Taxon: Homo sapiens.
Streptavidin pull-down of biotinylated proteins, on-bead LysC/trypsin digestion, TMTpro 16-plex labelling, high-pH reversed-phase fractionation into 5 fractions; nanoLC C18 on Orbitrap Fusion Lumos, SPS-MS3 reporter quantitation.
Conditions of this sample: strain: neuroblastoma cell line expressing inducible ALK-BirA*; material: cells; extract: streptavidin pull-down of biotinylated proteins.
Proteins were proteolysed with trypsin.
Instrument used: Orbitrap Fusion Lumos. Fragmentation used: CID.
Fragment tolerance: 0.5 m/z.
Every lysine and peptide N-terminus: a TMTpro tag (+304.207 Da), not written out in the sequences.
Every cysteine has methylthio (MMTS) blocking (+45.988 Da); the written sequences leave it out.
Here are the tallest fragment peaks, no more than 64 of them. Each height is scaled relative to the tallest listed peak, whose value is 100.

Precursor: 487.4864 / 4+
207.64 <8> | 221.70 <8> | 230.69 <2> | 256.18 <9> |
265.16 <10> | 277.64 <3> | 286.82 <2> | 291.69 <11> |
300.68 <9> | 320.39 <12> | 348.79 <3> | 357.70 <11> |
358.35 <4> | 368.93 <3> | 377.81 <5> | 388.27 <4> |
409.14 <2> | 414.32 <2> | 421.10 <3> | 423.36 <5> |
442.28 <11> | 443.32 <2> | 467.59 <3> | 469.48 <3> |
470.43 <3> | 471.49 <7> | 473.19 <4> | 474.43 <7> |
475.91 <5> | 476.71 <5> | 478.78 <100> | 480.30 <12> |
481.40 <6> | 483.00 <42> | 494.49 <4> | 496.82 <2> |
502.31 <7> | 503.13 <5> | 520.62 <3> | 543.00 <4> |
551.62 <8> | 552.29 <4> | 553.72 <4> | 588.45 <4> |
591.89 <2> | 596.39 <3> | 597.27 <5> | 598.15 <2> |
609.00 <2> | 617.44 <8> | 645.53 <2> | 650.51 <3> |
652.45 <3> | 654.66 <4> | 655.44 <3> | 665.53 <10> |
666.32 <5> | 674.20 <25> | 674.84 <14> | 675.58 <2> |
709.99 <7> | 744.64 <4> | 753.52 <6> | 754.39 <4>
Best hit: HSANMNFSN[Deamidated]HNNVR 65%; or HSANMNFSNHN[Deamidated]NVR 30%
Assigned peaks for the leading candidate:
y11 2+ 674.20
y5 2+ 320.39
b6 2+ 480.30
b4 2+ 357.70
b1 442.28
b2 2+ 265.16
y11-H2O 2+ 665.53
b3 2+ 300.68
y2-H2O or b2-H2O 2+ 256.18
y4 502.31
y3 388.27
b1 13C 443.32